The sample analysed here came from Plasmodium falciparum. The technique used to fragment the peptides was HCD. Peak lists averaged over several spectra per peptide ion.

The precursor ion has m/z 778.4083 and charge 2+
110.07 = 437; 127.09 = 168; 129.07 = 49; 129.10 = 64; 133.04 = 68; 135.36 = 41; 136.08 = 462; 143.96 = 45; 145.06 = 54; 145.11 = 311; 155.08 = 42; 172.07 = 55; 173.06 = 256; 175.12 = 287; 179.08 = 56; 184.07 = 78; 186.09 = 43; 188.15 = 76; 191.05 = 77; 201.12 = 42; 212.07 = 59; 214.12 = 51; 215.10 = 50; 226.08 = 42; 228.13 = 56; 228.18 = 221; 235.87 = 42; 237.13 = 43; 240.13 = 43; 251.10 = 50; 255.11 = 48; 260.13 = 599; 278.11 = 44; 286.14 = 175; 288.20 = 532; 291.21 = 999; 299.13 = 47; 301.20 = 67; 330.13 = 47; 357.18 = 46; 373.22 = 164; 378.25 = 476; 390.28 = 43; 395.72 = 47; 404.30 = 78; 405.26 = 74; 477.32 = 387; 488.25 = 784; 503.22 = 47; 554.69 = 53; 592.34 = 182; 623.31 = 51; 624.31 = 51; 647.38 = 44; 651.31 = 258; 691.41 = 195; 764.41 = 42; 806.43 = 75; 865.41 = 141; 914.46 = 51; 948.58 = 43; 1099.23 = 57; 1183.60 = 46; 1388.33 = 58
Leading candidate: (itraq4)-DIDYVDVDVSK(itraq4)
Confidence: 99%
PTMs: an iTRAQ 4-plex tag on the N-terminus and an iTRAQ 4-plex tag on K11
Elemental formula: C63[13C]6H110N14[15N]2O24
Calculated monoisotopic mass: 1554.8021 Da
Share of listed intensity explained: 56%
Cleavages seen: 10 of 10
Order taken from the database: none
Ion assignments: imm(Y) = 136.08; whole tag = 145.11; int(VD) = 215.10; b1 = 260.13; y1 = 291.21; int(DVD) = 330.13; b2 = 373.22; y2 = 378.25; y3 = 477.32; b3 = 488.25; y4 = 592.34; a4 = 623.31; b4 = 651.31; y5 = 691.41; y6 = 806.43; b6 = 865.41; y9 = 1183.60